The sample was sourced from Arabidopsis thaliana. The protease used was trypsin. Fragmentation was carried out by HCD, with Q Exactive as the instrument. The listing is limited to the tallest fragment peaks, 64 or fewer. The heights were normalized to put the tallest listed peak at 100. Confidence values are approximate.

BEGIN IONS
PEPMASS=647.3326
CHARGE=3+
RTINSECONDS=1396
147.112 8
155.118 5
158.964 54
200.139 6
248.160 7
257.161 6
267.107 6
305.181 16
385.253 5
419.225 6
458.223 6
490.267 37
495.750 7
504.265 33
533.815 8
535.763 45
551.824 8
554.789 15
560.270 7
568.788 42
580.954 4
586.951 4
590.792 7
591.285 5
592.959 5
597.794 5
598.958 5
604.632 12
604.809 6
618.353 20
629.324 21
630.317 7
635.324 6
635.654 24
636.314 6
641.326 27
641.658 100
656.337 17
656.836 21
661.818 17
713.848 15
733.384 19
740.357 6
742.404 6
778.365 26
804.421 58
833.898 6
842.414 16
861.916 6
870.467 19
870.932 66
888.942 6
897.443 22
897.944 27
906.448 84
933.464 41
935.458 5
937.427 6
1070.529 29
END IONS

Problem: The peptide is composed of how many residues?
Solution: 18 residues long.

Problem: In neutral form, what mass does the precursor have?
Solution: 1938.976 Da, where the mass equals 3 times (m/z − 1.00728).

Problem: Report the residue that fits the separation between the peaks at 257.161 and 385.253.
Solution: gap=128.092; residue=lysine (K); residue mass=128.095

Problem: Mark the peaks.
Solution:
147.112 → y(1) +K
248.160 → y(2) +T
305.181 → y(3) +G
419.225 → y(4) +N
490.267 → y(5) +A
618.353 → y(6) +K
733.384 → y(7) +D
804.421 → y(8) +A
933.464 → y(9) +E
1070.529 → y(10) +H
535.763 → y(10)^2+
656.337 → y(12)^2+ +IQ
713.848 → y(13)^2+ +D
778.365 → y(14)^2+ +E
842.414 → y(15)^2+ +K
870.932 → y(16)^2+ +G
580.954 → y(16)^3+
906.448 → y(17)^2+ +A
604.632 → y(17)^3+
200.139 → b(2) +KA
257.161 → b(3) +G
385.253 → b(4) +K
629.324 → b(6) +ED
742.404 → b(7) +I
870.467 → b(8) +Q
504.265 → b(9)^2+ +H
568.788 → b(10)^2+ +E
661.818 → b(12)^2+ +AD
897.443 → b(17)^2+
458.223 → y(9)-18^2+
590.792 → y(11)-18^2+
591.285 → y(11)-17^2+
833.898 → y(15)-17^2+
861.916 → y(16)-18^2+
897.944 → y(17)-17^2+
495.750 → b(9)-17^2+
560.270 → b(10)-17^2+
641.326 → p-18^3+
641.658 → p-17^3+
267.107 → internal HE
656.836 → y(12)^2+ M+1

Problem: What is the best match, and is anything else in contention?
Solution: KAGKEDIQHEADKANGTK (very high, 99%)